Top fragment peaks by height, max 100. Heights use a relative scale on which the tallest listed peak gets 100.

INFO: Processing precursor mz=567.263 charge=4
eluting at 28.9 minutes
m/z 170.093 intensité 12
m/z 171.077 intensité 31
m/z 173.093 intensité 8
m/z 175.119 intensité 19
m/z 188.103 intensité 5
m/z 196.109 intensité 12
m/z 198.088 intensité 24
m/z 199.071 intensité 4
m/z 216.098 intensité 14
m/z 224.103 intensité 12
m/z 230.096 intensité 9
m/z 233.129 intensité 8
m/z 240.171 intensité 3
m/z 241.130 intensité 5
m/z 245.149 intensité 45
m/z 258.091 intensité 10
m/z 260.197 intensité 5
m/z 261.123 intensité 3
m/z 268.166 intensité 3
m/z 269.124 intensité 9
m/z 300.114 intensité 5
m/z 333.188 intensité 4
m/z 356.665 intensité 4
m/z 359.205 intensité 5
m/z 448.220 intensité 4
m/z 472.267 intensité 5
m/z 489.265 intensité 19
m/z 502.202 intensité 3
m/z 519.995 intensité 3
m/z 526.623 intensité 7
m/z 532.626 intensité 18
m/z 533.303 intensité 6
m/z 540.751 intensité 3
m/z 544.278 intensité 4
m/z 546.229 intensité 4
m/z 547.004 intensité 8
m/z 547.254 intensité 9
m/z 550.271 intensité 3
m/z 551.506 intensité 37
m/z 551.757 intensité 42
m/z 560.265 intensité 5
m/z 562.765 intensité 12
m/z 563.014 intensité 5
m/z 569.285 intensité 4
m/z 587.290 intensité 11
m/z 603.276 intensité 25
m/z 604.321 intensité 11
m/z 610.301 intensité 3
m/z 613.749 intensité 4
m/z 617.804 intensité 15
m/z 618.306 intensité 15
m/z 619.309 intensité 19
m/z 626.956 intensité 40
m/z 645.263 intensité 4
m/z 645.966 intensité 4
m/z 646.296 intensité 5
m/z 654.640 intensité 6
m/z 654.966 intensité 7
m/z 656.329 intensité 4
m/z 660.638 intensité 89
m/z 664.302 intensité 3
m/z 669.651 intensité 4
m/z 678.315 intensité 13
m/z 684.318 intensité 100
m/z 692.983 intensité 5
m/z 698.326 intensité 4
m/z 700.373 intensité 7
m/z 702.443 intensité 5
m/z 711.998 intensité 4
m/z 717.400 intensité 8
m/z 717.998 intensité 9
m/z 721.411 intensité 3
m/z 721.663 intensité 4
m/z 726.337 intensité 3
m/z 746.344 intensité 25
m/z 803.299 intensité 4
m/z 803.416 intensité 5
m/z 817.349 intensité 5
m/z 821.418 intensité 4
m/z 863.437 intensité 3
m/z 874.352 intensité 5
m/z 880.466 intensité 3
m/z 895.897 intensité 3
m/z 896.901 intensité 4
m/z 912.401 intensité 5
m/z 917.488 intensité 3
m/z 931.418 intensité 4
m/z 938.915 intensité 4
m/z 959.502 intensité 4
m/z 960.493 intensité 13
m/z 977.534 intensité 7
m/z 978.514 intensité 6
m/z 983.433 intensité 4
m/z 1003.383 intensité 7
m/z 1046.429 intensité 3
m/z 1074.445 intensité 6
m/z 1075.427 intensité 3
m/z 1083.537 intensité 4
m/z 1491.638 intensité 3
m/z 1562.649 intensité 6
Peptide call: [Carbamidomethyl]-GTATAC[Carbamidomethyl]RPC[Carbamidomethyl]PC[Carbamidomethyl]PYIDASRR (confidence 85%) / none of these (confidence 15%)
Elemental formula: C91H148N32O30S3; Share of listed intensity explained: 57%; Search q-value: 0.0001
Ions assigned:
mz,ion
173.093,internal-TA
175.119,y1
188.103,a2
198.088,b2-H2O
216.098,b2
230.096,internal-PC[Carbamidomethyl]-CO
233.129,internal-PY-CO
245.149,y4(2+)
258.091,internal-PC[Carbamidomethyl]
261.123,internal-PY
269.124,b3-H2O
359.205,y6(2+)
472.267,y4-NH3
489.265,y8(2+)
562.765,prec-H2O(4+)
563.014,prec-H2O(4+)+i
569.285,y9(2+)
587.290,y5-NH3
603.276,y14(3+)
604.321,y5
617.804,y10(2+)
618.306,y10(2+)+i
626.956,y15(3+)
645.263,b11(2+)
660.638,y16(3+)
684.318,y17(3+)
700.373,y6-NH3
717.400,y6
717.998,y18(3+)
746.344,y12(2+)
863.437,y7-NH3
880.466,y7
895.897,y14-NH3(2+)
931.418,y15-NH3(2+)
959.502,y8-H2O
960.493,y8-NH3

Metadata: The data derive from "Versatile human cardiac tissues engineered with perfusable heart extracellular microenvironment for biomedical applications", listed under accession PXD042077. Biological source: Sus scrofa domesticus. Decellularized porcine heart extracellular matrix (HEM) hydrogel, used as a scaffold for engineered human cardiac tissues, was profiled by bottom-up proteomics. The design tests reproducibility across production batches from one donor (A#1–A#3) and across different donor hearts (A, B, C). Sample conditions: material: decellularized heart extracellular matrix hydrogel. Proteins were subjected to digestion with trypsin. Instrument used: Q Exactive HF. Fragmentation used: HCD.